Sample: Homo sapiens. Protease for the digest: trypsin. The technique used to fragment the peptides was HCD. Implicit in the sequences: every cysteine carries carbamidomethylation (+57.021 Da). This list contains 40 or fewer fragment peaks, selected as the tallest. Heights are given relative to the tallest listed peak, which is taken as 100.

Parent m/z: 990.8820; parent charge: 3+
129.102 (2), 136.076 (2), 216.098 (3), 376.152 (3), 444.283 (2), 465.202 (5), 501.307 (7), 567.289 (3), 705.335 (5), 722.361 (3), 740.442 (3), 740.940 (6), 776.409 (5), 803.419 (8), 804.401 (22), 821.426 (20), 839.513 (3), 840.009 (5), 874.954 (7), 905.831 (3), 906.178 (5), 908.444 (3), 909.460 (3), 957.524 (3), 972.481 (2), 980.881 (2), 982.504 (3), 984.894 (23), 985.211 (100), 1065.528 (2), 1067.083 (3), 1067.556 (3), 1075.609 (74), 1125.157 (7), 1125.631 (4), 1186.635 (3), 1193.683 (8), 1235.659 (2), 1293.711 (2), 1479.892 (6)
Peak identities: 985.211 is prec-NH3(3+), 1075.609 is y(20)(2+), 984.894 is prec-H2O(3+), 804.401 is b(7)-NH3, 821.426 is b(7), 803.419 is b(7)-H2O, 1193.683 is y(22)(2+), 1125.157 is y(21)(2+), 501.307 is y(5), 1479.892 is y(14), 840.009 is y(16)(2+) M+1, 705.335 is b(6)-NH3, 1067.083 is y(20)-NH3(2+), 839.513 is y(16)(2+), 722.361 is b(6), 376.152 is int PYD, 740.442 is y(14)(2+), 567.289 is b(5)-H2O, 129.102 is y(1)-H2O, 1235.659 is b(22)(2+), 1293.711 is y(24)(2+), 136.076 is Imm-Y, 444.283 is y(4)
Candidates:
* QKQAEHVPPYDVVPSMRPVVLVGPSLK [fairly confident, 90%]
Modifications: none
Elemental formula: C135H220N36O37S
Monoisotopic mass: 2969.6161 Da
Mass error: +2.7 ppm
Intensity explained: 84%
Bond coverage: 8 of 26
From protein: Voltage-dependent L-type calcium channel subunit beta-3 (CACNB3, P54284)
Residues whose order the peaks leave open: Q1-Q3, A4-E5, P8-D11, P14-V22, P24-K27